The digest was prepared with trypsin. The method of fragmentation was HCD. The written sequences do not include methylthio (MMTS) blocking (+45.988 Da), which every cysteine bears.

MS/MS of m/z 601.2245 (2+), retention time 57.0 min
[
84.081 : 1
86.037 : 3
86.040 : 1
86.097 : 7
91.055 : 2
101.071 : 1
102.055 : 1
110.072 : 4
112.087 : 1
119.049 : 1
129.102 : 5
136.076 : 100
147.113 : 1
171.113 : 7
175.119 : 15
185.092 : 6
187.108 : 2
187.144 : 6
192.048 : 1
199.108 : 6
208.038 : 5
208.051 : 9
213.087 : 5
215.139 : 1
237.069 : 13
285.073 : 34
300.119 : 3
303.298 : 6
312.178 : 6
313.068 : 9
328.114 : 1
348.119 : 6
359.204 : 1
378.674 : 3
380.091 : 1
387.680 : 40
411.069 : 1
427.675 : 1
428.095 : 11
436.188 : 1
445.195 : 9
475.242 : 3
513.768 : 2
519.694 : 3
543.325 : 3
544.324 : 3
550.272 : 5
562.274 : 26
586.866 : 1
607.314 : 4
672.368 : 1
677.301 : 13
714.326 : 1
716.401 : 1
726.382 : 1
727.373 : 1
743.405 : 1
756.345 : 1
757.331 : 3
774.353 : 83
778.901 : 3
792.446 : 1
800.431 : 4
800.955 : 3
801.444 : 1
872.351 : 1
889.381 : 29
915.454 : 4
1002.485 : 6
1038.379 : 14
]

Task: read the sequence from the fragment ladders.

The uncharged mass of the precursor at m/z 601.2245 (2+) is 1200.434 Da.

We read the y series from the C-terminus, starting from water plus a proton (19.018):
y1 175.119: +156.101 = R
y2 312.178: +137.059 = H
y3 475.242: +163.064 = Y
y4 562.274: +87.032 = S
y5 677.301: +115.027 = D
y6 774.353: +97.052 = P
y7 889.381: +115.028 = D
y8 1038.379: +148.998 = C(+45.99)
The whole peptide (MH+) lies 163.06 above the last y ion, matching Y

The b-ion series, read from the N-terminus, with a start of 1.007 (one proton):
b2 313.068: +312.061 = a gap that may be C(+45.99) + Y (this step gives no order)
b3 428.095: +115.027 = D

The sequence assigned to this spectrum is YCDPDSYHR, and its computed mass is 1200.433 Da.

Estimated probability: 0.99
Peak assignments: immonium Y at 136.076; y6 at 774.353; y6++ at 387.680; a2 at 285.073; y7 at 889.381; y4 at 562.274; y1 at 175.119; y8 at 1038.379; y5 at 677.301; b3 at 428.095; y7++ at 445.195; b2 at 313.068; y2 at 312.178; internal DP-CO at 185.092; internal DP at 213.087; immonium H at 110.072; y3 at 475.242; y8++ at 519.694; y6-NH3 at 757.331; y6-H2O++ at 378.674; internal PDS at 300.119; immonium R-NH3 at 112.087; y6-H2O at 756.345; y7-H2O++ at 436.188; y7-NH3 at 872.351; internal DPD at 328.114